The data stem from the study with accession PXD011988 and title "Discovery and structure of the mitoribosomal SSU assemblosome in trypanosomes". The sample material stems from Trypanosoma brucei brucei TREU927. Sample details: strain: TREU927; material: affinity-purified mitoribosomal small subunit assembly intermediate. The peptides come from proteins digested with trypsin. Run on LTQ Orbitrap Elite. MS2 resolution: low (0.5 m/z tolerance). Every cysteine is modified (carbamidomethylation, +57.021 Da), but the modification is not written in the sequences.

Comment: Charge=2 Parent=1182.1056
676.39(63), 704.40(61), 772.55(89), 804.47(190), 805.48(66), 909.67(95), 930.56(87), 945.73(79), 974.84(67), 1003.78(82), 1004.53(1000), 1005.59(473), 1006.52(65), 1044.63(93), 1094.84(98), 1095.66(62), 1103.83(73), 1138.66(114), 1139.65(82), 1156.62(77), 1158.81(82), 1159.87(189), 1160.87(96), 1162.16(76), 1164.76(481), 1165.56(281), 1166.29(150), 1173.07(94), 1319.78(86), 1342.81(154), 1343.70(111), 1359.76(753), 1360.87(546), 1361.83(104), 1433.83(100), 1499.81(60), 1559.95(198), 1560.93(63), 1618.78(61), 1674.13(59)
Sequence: RQYQQLLNLSDAELQMWAR (very likely)
Modifications: none
Formula: C103H163N31O31S
Precursor mass error: +4.8 ppm
Share of listed intensity explained: 61%
Bond coverage: 5 of 18
Source protein: Uncharacterized protein (Tb05.45E22.694, Q57Z12)
Residues whose order the peaks leave open: R1-Q5, L9-D11, A12-E13, L14-R19
Peak labels:
676.39: a5
704.40: b5
804.47: y6
805.48: y6 isotope
930.56: b7
1004.53: y8
1005.59: y8 isotope
1044.63: b8
1173.07: parent-H2O++
1319.78: y11
1342.81: b11-NH3
1343.70: b11-NH3 isotope
1359.76: b11
1360.87: b11 isotope
1433.83: y12
1559.95: b13
1560.93: b13 isotope